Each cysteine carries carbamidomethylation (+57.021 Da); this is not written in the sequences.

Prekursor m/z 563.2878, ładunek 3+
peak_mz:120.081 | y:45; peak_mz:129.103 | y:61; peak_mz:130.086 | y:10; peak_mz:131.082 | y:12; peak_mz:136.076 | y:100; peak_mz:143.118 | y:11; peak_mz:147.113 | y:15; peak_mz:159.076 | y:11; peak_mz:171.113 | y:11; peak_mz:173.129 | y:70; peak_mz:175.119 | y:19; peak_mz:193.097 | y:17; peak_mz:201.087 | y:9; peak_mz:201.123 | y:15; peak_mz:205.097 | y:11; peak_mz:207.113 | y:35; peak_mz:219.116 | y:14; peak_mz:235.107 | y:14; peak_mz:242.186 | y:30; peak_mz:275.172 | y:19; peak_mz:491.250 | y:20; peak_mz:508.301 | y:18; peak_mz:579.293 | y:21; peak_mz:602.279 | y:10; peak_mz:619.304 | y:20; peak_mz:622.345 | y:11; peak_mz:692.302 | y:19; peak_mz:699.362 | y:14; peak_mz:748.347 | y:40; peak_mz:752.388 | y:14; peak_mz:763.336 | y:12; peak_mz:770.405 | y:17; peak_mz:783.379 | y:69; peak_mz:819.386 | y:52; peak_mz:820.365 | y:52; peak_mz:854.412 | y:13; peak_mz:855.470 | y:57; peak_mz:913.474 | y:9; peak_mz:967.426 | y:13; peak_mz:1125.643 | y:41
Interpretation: VTQEGLAAVAEQTDGAK
Posterior probability: 0.99
Formula: C70H118N20O28 | Calculated mass: 1686.8424 Da | Precursor error: -0.5 ppm | Share of listed intensity explained: 36% | Bond coverage: 9 of 16 | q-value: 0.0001 | Organism: Verticillium dahliae | Precursor neutral mass: 1686.842 Da
Assignments: {"y1-H2O": 129.103, "y1-NH3": 130.086, "y1": 147.113, "a2": 173.129, "b2": 201.123, "y3": 275.172, "y5": 491.250, "y6-NH3": 602.279, "y6": 619.304, "b7": 699.362, "y7": 748.347, "b8-H2O": 752.388, "b8": 770.405, "y8": 819.386}

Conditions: Material from Verticillium dahliae JR2 was analysed. The sample: strain: JR2; material: mycelium; medium: potato dextrose medium; time: 72 h growth; extract: GFP-Trap affinity pull-down. Protease: trypsin. Which instrument? Q Exactive HF. Charge deconvolution was applied to those fragments whose charge was readable.